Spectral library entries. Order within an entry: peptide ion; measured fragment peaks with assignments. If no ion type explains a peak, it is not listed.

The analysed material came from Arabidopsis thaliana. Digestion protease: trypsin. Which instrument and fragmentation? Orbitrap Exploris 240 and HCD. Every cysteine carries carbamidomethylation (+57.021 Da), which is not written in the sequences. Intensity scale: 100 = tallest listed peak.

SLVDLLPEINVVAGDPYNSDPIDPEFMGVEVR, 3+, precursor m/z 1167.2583
120.081  9 F immonium | 136.077  7 Y immonium | 173.129  12 a2 | 175.119  13 y1 | 183.150  16 int(LP-CO) |
201.124  19 b2 | 211.145  6 int(LP) | 227.103  15 int(PE) | 228.136  5 int(IN) | 229.118  8 int(DL) |
233.130  6 int(PY-CO) | 261.125  6 int(PY) | 274.188  15 y2 | 300.193  5 b3 | 313.189  5 int(NVV) |
326.172  22 int(DPI) | 328.188  7 int(LVD) | 340.189  11 int(LPE) | 342.204  8 int(DLL) | 375.167  10 int(PYN) |
397.208  13 b4-H2O | 403.231  15 y3 | 415.221  18 b4 | 454.230  13 int(PEIN) | 500.310  7 a5 |
510.292  21 b5-H2O | 528.304  29 b5 | 532.267  5 y9++ | 553.299  24 int(PEINV) | 559.319  21 y5 |
577.226  23 int(PYNSD) | 613.395  6 a6 | 623.383  9 b6-H2O | 641.397  16 b6 | 652.369  12 int(PEINVV) |
690.362  15 y6 | 694.851  13 y12++ | 837.428  13 y7 | 867.481  6 b8 | 966.482  5 y8 |
982.961  7 y17++ | 1063.527  100 y9 | 1178.559  28 y10 | 1291.646  6 y11 | 1388.694  49 y12 |
1503.727  8 y13 | 1590.745  8 y14
Conf.: confident, 99%

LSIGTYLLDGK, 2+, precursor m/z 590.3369
129.103  35 y1-H2O | 136.076  34 Y immonium | 147.113  19 y1 | 173.129  75 a2 | 201.124  57 b2 |
204.136  23 y2 | 319.162  22 y3 | 432.247  24 y4 | 435.225  12 int(IGTY) | 545.332  19 y5 |
708.396  19 y6 | 809.450  17 y7 | 848.455  17 y8-H2O | 866.461  100 y8 | 979.549  28 y9 |
1066.580  36 y10
Conf.: confident, 99%

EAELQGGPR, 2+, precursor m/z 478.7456
173.093  46 a2 | 175.120  100 y1 | 183.077  37 b2-H2O | 201.088  39 b2 | 312.122  29 b3-H2O |
514.271  88 y5 | 627.359  47 y6 | 756.402  46 y7 | 827.440  18 y8
Conf.: confident, 99%

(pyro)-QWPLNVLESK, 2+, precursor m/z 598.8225
129.103  100 y1-H2O | 130.087  34 y1-NH3 | 147.114  69 y1 | 159.092  35 W immonium | 234.147  44 y2 |
270.121  22 a2 | 325.190  30 int(PLN) | 345.178  19 y3-H2O | 395.171  15 b3 | 450.267  48 y8++ |
476.272  20 y4 | 575.345  23 y5 | 689.386  50 y6 | 802.465  24 y7 | 899.523  36 y8
Conf.: confident, 99%

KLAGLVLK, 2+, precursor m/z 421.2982
129.103  100 y1-H2O | 130.087  13 y1-NH3 | 147.113  19 y1 | 224.177  2 b2-H2O | 225.160  3 b2-NH3 |
242.152  3 int(LAG) | 242.188  6 b2 | 260.198  6 y2 | 270.184  2 int(GLV) | 313.225  1 b3 |
341.219  3 int(AGLV) | 355.237  2 int(LAGL) | 359.267  2 y3 | 412.785  4 precursor-NH3++ | 466.307  1 b5-NH3 |
483.328  2 b5 | 529.369  3 y5 | 554.405  1 a6 | 582.399  4 b6 | 600.411  14 y6 |
695.482  1 b7 | 713.495  13 y7
Conf.: confident, 99%